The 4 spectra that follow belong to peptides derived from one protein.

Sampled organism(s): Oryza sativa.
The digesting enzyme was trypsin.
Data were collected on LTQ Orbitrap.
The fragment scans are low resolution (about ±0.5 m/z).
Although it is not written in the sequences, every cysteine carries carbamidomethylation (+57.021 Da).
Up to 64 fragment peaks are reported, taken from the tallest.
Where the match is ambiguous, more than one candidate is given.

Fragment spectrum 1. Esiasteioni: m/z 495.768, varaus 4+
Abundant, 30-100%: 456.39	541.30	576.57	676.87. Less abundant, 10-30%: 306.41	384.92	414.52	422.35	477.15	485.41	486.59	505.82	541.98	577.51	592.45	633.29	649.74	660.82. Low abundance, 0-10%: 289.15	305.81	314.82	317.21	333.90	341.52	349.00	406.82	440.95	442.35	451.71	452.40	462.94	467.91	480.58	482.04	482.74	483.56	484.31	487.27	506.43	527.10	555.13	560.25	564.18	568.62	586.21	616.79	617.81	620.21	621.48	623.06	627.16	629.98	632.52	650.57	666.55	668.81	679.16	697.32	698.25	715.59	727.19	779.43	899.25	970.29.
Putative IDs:
1. LGENLTSLAAVVENEHKR (confident)
Peaks accounted for:
* 422.35 = y3-H2O
* 451.71 = y12^3+
* 456.39 = y7^2+
* 505.82 = y8^2+
* 541.30 = y9^2+
* 633.29 = y11^2+
* 649.74 = b13^2+
* 676.87 = y12^2+

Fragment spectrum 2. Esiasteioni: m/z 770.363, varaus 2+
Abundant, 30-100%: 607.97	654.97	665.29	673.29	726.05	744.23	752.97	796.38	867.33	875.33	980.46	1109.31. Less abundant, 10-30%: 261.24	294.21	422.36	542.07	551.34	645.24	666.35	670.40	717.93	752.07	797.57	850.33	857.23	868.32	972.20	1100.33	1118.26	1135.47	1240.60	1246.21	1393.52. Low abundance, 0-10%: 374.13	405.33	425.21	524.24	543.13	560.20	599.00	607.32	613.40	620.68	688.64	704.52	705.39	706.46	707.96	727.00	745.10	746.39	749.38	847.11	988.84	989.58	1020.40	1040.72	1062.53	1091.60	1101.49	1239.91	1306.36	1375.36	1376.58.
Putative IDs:
1. EAVMELAMNEQFK (confident)
Peaks accounted for:
* 294.21 = y2
* 405.33 = y3-NH3
* 422.36 = y3
* 425.21 = y7-H2O^2+
* 542.07 = b5-H2O
* 543.13 = b5-H2O 13C
* 551.34 = y4
* 560.20 = b5
* 620.68 = y10^2+
* 645.24 = a6
* 665.29 = y5
* 666.35 = y5 13C
* 670.40 = y11^2+
* 673.29 = b6
* 744.23 = b7
* 745.10 = b7 13C
* 796.38 = y6
* 797.57 = y6 13C
* 850.33 = y7-NH3
* 857.23 = b8-H2O
* 867.33 = y7
* 868.32 = y7 13C
* 875.33 = b8
* 980.46 = y8
* 989.58 = b9
* 1091.60 = y9-H2O
* 1100.33 = b10-H2O
* 1109.31 = y9
* 1118.26 = b10
* 1240.60 = y10
* 1376.58 = b12-NH3
* 1393.52 = b12

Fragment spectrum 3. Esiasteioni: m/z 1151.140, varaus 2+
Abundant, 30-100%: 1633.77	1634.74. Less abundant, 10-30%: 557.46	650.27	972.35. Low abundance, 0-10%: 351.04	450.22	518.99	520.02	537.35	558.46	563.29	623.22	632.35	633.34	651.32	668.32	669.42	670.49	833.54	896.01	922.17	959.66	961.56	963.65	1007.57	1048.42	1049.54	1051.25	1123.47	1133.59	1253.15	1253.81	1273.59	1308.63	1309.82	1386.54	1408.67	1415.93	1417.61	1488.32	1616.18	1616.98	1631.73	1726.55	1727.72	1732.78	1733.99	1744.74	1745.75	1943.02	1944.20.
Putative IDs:
1. LSSAPLVPEVFLSQYLPALEK (confident)
Peaks accounted for:
* 557.46 = y5
* 558.46 = y5 13C
* 650.27 = b7-H2O
* 651.32 = b7-H2O 13C
* 668.32 = b7
* 669.42 = b7 13C
* 833.54 = y7
* 961.56 = y8
* 972.35 = y17^2+
* 1007.57 = y18^2+
* 1048.42 = y9
* 1049.54 = y9 13C
* 1308.63 = y11
* 1309.82 = y11 13C
* 1633.77 = y14
* 1634.74 = y14 13C
* 1732.78 = y15
* 1744.74 = b16
* 1745.75 = b16 13C
* 1943.02 = y17
* 1944.20 = y17 13C

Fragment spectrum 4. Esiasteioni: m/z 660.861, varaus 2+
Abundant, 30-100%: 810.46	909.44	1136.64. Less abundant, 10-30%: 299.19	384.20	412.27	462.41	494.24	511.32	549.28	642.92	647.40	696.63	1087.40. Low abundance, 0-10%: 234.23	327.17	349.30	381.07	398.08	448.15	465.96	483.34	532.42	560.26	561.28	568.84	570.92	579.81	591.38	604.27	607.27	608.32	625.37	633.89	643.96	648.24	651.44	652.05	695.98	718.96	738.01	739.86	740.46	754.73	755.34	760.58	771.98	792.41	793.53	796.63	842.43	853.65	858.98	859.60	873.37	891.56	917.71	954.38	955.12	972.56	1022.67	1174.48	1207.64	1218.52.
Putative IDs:
1. IANLVNFSLDSK (confident)
Peaks accounted for:
* 234.23 = y2
* 299.19 = b3
* 349.30 = y3
* 384.20 = a4
* 412.27 = b4
* 462.41 = y4
* 483.34 = a5
* 494.24 = b5-NH3
* 511.32 = b5
* 549.28 = y5
* 568.84 = y10^2+
* 608.32 = b6-NH3
* 625.37 = b6
* 652.05 = precursor-H2O^2+
* 755.34 = b7-NH3
* 792.41 = y7-H2O
* 810.46 = y7
* 842.43 = b8-NH3
* 859.60 = b8
* 891.56 = y8-H2O
* 909.44 = y8
* 972.56 = b9
* 1022.67 = y9
* 1136.64 = y10
* 1207.64 = y11

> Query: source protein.
Eukaryotic translation initiation factor 3 subunit A (Os01g0120800, Q0JR43).

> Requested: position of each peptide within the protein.
IANLVNFSLDSK (354-365), LSSAPLVPEVFLSQYLPALEK (428-448), LGENLTSLAAVVENEHKR (546-563), EAVMELAMNEQFK (660-672).

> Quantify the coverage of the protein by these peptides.
6% of the protein: 64 of 986 residues.